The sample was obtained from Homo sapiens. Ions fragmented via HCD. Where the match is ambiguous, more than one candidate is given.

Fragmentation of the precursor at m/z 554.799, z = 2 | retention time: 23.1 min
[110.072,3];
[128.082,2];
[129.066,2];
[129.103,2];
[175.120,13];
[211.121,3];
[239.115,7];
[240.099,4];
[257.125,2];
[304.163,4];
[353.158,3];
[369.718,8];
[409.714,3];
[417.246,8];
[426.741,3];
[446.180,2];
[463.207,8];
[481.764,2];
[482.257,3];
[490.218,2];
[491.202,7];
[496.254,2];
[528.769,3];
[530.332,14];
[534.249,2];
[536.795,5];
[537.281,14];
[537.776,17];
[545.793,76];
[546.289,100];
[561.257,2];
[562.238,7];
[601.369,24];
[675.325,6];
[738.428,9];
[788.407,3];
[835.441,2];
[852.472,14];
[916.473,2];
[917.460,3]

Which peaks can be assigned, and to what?
y1 +R	175.120
y2 +E	304.163
y3 +L	417.246
y4 +L	530.332
y5 +A	601.369
y6 +H	738.428
y6++	369.718
y7 +N	852.472
y7++	426.741
b2 +QQ	257.125
y7-NH3	835.441
y8-H2O++	481.764
y8-NH3++	482.257
b2-H2O	239.115
b2-NH3	240.099
b3-H2O	353.158
b4-H2O	490.218
b4-NH3	491.202
b5-H2O	561.257
b5-NH3	562.238
b6-NH3	675.325
b7-NH3	788.407
b8-H2O	916.473
b8-NH3	917.460
parent-H2O++	545.793
parent-NH3++	546.289
imm(H)	110.072

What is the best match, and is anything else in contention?
QQNHALLER 0.99

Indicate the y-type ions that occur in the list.
y1, y2, y3, y4, y5, y6 and y7.

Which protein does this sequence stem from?
DNA-directed RNA polymerase III subunit RPC5 (POLR3E, Q9NVU0), residues 469 to 477.

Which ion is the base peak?
Identity of m/z 546.289: parent-NH3++ - the whole peptide after loss of ammonia.